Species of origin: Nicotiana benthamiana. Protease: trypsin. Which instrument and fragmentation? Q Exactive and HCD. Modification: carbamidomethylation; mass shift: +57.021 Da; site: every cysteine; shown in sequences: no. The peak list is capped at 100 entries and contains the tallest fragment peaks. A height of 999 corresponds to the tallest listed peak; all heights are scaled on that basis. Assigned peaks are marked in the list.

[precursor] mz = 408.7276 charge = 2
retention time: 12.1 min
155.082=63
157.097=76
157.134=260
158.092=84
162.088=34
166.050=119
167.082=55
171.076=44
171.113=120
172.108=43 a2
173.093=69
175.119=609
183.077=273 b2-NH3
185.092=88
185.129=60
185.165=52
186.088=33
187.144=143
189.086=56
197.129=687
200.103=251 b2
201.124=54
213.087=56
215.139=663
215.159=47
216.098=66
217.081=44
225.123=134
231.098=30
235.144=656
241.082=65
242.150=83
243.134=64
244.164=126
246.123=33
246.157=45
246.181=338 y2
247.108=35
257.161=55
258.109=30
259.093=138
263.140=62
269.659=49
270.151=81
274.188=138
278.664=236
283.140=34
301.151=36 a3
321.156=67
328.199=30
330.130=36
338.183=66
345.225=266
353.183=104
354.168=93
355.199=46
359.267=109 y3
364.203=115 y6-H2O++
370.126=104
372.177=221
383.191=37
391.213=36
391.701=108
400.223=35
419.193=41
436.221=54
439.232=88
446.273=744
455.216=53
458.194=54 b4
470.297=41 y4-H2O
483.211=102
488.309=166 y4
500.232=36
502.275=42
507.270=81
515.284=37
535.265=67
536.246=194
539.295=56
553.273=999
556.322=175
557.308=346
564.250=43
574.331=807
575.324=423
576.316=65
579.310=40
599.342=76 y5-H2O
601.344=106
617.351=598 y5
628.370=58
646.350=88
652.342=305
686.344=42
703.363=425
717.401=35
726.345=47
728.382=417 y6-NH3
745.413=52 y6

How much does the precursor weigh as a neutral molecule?
The value is 815.441 Da, the product of (m/z − 1.00728) and 2.

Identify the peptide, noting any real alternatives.
AQEELVK (very strong, 98%)

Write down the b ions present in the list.
b2 and b4.

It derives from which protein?
Phosphoenolpyruvate carboxylase (LOC104217758, A0A1U7VJ78, Nicotiana sylvestris), residues 616 to 622; number of other genes with the same peptide: 2.